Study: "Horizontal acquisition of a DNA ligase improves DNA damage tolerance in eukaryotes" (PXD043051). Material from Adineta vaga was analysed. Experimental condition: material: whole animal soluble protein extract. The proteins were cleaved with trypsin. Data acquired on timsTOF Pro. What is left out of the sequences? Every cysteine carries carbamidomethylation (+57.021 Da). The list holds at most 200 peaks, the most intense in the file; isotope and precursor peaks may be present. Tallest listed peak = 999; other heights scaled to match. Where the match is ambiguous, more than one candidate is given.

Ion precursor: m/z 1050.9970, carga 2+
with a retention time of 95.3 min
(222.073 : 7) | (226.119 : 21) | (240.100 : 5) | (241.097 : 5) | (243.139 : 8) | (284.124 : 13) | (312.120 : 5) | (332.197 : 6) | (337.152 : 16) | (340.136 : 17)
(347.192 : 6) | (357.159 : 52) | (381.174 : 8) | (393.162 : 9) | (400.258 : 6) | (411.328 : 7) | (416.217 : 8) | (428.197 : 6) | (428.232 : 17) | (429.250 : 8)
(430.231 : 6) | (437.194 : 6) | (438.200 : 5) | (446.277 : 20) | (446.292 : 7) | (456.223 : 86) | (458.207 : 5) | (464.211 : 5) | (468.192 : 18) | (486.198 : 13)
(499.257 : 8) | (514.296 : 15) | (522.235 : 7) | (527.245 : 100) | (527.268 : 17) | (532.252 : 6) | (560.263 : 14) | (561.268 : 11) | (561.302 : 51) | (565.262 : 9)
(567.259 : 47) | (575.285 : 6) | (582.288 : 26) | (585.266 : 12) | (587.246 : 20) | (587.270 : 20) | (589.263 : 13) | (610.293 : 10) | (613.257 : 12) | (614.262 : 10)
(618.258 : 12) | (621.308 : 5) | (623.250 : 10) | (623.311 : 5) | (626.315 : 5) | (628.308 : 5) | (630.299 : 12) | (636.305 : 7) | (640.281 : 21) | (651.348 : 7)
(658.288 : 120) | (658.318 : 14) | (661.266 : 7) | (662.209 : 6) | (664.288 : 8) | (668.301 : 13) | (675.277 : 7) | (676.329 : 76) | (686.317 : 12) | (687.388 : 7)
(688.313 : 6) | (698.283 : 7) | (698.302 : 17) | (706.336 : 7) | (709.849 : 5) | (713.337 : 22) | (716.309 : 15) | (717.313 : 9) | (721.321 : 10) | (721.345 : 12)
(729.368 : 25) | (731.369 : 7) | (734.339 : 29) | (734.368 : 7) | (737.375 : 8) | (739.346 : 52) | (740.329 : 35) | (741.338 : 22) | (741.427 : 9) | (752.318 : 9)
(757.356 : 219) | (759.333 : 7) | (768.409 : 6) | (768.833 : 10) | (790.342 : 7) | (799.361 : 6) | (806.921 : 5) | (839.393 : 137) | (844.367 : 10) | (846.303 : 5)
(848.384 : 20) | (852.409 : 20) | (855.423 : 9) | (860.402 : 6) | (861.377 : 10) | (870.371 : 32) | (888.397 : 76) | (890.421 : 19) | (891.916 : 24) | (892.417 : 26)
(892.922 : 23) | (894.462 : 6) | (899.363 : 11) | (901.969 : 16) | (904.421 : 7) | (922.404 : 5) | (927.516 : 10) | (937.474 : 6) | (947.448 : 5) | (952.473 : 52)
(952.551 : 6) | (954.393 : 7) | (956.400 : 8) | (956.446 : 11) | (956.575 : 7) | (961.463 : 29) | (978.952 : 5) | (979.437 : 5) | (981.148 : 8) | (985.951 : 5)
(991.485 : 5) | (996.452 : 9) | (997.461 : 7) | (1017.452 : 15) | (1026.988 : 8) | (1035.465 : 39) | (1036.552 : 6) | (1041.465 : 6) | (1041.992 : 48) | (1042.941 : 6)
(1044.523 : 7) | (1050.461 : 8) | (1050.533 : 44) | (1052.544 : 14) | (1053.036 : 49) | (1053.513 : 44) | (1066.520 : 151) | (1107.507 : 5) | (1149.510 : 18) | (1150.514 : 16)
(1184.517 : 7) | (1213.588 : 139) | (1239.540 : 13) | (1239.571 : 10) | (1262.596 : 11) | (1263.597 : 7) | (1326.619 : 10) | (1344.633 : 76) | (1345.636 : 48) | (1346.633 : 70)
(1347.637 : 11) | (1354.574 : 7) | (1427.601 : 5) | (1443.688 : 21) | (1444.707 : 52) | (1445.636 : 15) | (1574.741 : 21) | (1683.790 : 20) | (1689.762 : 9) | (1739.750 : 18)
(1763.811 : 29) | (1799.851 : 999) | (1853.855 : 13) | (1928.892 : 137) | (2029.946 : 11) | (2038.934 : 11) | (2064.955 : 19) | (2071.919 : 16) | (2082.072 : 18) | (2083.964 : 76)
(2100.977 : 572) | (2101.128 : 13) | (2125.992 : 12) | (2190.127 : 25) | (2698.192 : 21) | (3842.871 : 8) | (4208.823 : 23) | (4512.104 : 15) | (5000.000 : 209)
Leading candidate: ATEPQMVMFNLYDDWLK
Match probability: 99%
Modifications: none
Elemental formula: C96H141N21O28S2
Precursor error: +4.7 ppm
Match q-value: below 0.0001
Precursor neutral mass: 2099.979 Da
Stretches of unproven order: P4-Q5, W15-K17
Peak assignments: 1799.851 y14, 2100.977 parent, 757.356 b7, 1066.520 y8, 1213.588 y9, 1928.892 y15, 839.393 y6, 658.288 b6, 527.245 b5, 1344.633 y10, 676.329 y5, 888.397 b8, 1346.633 y10 13C2, 952.473 y7, 739.346 b7-H2O, 357.159 int. PQM, 561.302 y4, 1345.636 y10 13C, 1041.992 parent-H2O++, 1035.465 b9, 740.329 b7-NH3, 734.339 int. PQMVMF, 892.417 y14-NH3++ 13C, 891.916 y14-NH3++, 892.922 y14-NH3++ 13C2, 741.338 b7-NH3 13C, 226.119 int. PQ, 1574.741 y12, 1443.688 y11, 640.281 b6-H2O, 446.277 y3, 587.270 int. PQMVM, 1149.510 b10, 1150.514 b10 13C, 1017.452 b9-H2O, 658.318 y5-H2O, 284.124 b3-H2O, 2029.946 y16, 1262.596 b11, 1347.637 y10 13C3, 956.446 y15-NH3++, 1326.619 y10-H2O, 393.162 int. MFN, 429.250 y3-NH3, 381.174 b4-H2O, 1263.597 b11 13C, 860.402 a8